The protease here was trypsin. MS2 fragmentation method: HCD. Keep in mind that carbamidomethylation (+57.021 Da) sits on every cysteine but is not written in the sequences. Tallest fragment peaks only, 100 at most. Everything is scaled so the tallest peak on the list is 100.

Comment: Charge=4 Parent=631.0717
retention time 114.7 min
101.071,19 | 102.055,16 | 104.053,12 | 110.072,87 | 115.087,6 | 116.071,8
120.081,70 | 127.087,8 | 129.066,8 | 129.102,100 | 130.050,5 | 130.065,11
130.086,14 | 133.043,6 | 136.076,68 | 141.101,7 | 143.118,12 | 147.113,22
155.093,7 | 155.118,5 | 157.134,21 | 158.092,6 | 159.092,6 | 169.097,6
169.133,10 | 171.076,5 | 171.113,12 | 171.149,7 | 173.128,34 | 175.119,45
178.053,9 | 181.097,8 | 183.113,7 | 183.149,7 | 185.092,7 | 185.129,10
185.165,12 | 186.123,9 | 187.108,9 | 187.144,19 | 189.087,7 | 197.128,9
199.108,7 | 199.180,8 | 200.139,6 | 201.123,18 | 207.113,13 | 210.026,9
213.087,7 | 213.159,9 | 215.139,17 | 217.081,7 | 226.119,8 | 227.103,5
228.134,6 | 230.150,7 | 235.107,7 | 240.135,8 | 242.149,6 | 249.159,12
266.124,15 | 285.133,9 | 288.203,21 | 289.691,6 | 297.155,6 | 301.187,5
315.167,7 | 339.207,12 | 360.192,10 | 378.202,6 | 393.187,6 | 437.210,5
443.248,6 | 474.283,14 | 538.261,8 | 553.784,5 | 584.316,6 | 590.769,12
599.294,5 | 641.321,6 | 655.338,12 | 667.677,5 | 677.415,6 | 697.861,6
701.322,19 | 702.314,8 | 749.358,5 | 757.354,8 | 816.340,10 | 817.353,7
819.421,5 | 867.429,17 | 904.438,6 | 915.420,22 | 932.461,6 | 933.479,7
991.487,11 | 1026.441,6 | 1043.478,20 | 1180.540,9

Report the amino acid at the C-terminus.
Arginine, written R.

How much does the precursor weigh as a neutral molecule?
The calculation (m/z − 1.00728) × 4 returns 2520.258 Da.

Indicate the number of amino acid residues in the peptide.
It contains 21 residues.

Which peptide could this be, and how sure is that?
KVHQLAMTVVSFHQVDYTFDR
Certainty: 99%
Also possible: n/a

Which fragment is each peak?
immonium H = 110.072; immonium F = 120.081; immonium Y = 136.076; y1 = 175.119; y7 = 915.420; y8 = 1043.478; y5 = 701.322; immonium Q = 101.071; b6^2 = 339.207; y9^2 = 590.769; immonium M = 104.053; y6 = 816.340; y9 = 1180.540; y12^2 = 757.354; y4 = 538.261; b6 = 677.415; y8-NH3 = 1026.441; y1-NH3 = 158.092; y3 = 437.210

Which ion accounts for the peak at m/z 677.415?
The ion b6 gives the peak at m/z 677.415; it corresponds to the first 6 residues (KVHQLA), charge 1+.

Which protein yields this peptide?
Tumor necrosis factor alpha-induced protein 8 (TNFAIP8, O95379), residues 105 to 125.

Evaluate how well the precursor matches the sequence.
From the calculated m/z, 631.0719, an error of -0.3 ppm follows.